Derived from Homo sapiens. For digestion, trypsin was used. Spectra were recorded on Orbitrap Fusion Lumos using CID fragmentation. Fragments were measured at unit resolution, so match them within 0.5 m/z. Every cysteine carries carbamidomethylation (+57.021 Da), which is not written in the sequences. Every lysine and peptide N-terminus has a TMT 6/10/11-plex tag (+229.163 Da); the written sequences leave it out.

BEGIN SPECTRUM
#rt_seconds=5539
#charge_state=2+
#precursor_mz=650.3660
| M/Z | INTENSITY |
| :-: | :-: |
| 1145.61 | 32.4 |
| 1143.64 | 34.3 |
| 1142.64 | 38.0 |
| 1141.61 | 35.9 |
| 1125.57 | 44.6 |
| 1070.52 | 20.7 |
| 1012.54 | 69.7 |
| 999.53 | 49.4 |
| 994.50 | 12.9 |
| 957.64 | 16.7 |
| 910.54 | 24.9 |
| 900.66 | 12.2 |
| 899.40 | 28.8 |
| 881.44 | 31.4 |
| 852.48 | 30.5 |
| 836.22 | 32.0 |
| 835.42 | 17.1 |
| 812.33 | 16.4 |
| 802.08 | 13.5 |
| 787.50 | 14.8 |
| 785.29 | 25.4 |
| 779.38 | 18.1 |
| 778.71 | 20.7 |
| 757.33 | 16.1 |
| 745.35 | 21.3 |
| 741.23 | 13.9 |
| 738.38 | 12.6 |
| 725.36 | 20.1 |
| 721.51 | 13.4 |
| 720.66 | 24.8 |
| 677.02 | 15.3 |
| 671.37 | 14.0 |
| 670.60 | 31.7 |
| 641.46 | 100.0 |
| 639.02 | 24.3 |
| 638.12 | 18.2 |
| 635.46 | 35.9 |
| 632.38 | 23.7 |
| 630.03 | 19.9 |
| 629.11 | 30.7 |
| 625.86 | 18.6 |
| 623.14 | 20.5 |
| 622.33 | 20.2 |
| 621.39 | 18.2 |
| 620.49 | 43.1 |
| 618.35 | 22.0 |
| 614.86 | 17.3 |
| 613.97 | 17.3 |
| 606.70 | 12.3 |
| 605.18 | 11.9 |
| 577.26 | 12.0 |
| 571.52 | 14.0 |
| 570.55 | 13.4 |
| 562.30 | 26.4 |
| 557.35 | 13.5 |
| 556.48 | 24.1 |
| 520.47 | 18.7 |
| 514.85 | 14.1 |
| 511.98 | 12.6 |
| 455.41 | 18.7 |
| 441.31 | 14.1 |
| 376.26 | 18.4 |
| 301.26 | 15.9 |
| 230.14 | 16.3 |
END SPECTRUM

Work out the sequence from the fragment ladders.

For the precursor at m/z 650.3660 in charge state 2+, the neutral mass is 1298.717 Da.

y fragments, read from the C-terminus, starting with one water and one proton (19.018):
y 738.38: +719.36 = unidentified residues
y 852.48: +114.10 = N
y 999.53: +147.05 = F
Subtracting the last y ion from MH+: 300.19 = A with the terminal +229.16

b ladder as read from the N-terminus, with a proton (1.007) as the base:
b1 301.26: +300.25 = A with the terminal +229.16
b3 562.30: +261.04 = a gap that fits C(+57.02) + T, or F + N, or M(+15.99) + N (order open)
b4 725.36: +163.06 = Y
b5 812.33: +86.97 = S
b6 899.40: +87.07 = S
b7 1012.54: +113.14 = L/I
b8 1125.57: +113.03 = L/I
Last b -> MH+ - H2O (whole peptide): 156.14 = R

AFNYSSLLR, calculated mass 1298.719 Da, is the peptide that was matched. The masses do not tell L from I, so that choice is not read from the ladders.

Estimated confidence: 0.99
Ions assigned: b1 = 301.26, b3 = 562.30, precursor-H2O++ = 641.46, b4 = 725.36, y6 = 738.38, b5 = 812.33, y7-NH3 = 835.42, y7 = 852.48, b6-H2O = 881.44, b6 = 899.40, b7-H2O = 994.50, y8 = 999.53, b7 = 1012.54, b8 = 1125.57